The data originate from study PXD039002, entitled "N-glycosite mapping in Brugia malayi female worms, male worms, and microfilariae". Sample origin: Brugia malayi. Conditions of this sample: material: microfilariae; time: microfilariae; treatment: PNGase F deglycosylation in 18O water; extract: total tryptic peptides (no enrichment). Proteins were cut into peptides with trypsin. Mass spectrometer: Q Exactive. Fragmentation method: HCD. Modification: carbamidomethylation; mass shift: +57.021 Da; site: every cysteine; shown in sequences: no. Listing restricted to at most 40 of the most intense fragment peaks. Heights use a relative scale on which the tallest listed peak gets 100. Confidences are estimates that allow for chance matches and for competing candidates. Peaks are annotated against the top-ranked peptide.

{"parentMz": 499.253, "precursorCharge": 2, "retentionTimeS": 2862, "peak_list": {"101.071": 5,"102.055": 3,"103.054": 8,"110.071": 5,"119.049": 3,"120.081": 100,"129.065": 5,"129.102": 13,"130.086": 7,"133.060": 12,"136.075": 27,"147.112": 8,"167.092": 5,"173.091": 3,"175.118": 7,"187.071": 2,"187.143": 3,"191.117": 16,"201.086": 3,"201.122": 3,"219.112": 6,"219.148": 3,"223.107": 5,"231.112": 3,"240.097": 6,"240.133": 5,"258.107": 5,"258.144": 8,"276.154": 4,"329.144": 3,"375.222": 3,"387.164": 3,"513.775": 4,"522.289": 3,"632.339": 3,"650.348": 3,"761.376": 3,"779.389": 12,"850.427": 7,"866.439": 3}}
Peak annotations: 101.071 immonium Q; 102.055 immonium E; 120.081 immonium F; 129.102 y1-18; 130.086 y1-17; 147.112 y1; 173.091 int(AE-28); 191.117 a2; 201.086 int(AE); 219.112 b2; 240.097 int(EQ-18); 258.107 int(EQ); 258.144 y2-18; 276.154 y2; 329.144 int(AEQ); 375.222 y3; 522.289 y4; 632.339 y5-18; 650.348 y5; 761.376 y6-18; 779.389 y6; 850.427 y7
Peptide call: FAEQFVEK, 0.99
Modifications: none; Formula: C47H68N10O14; Theoretical neutral mass: 996.4916 Da; Matched intensity: 68%; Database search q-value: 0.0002; Order taken from the database: none